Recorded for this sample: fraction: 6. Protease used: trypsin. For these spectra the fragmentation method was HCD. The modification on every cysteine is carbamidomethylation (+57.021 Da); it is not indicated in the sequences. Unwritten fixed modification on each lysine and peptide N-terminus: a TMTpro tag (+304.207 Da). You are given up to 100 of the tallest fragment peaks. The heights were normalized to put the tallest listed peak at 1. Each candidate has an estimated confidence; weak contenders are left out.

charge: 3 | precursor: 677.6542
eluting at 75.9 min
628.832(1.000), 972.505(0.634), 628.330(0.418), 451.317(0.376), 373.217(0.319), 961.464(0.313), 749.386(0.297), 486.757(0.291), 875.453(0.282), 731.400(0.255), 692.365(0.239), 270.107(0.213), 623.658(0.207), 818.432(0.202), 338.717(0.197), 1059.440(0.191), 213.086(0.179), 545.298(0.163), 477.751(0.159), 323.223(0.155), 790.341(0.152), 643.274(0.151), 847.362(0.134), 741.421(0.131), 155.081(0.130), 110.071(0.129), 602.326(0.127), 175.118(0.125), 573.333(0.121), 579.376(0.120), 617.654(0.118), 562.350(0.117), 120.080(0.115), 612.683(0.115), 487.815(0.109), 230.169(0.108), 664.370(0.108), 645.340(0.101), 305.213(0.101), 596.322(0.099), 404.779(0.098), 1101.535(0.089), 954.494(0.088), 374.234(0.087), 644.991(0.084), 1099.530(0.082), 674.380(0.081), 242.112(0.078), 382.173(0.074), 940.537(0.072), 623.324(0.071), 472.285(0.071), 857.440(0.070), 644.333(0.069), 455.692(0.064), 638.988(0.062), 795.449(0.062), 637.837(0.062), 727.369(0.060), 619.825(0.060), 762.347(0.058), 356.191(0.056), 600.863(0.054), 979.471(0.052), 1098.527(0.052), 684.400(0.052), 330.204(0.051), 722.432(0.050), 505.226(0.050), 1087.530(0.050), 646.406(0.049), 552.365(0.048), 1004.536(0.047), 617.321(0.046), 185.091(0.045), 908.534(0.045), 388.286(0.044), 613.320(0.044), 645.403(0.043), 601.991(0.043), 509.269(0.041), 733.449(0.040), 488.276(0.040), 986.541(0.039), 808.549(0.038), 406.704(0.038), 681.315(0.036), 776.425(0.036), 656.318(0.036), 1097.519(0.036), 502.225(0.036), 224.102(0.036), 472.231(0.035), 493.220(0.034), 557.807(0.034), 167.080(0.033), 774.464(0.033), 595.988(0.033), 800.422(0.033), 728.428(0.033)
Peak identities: y1 +R = 175.118; y3 +PT = 373.217; y4 +V = 472.285; y5 +T = 573.333; y6 +T = 674.380; y7 +G = 731.400; y8 +S = 818.432; y9 +G = 875.453; y10 +P = 972.505; y10(2+) = 486.757; y11 +D = 1087.530; b4 = 643.274; b5 +F = 790.341; b6 +G = 847.362; b8 +PD = 1059.440; y3-NH3 = 356.191; y8-H2O = 800.422; y9-H2O = 857.440; y10-H2O = 954.494; y10-H2O(2+) = 477.751; b3-H3PO4 = 488.276; b4-H3PO4 = 545.298; b5-H3PO4 = 692.365; b6-H3PO4 = 749.386; b8-H3PO4 = 961.464; a5 = 762.347; parent-H3PO4(3+) = 644.991; internal-GP = 155.081; internal-PD-CO = 185.091; internal-PD = 213.086; internal-PGS-H2O = 224.102; internal-PGS = 242.112; internal-GPD = 270.107; immonium F = 120.080; cleaved tag = 305.213
Peptide candidates:
1. S(+79.97)GGGFGPDPGSGTTVPTR (prob. 95%)
Chemical formula: C77[13C]7H133N22[15N]2O32P | Calculated monoisotopic mass: 2029.9431 Da | Error: -1.1 ppm | Backbone bonds with an ion: 13 of 17 | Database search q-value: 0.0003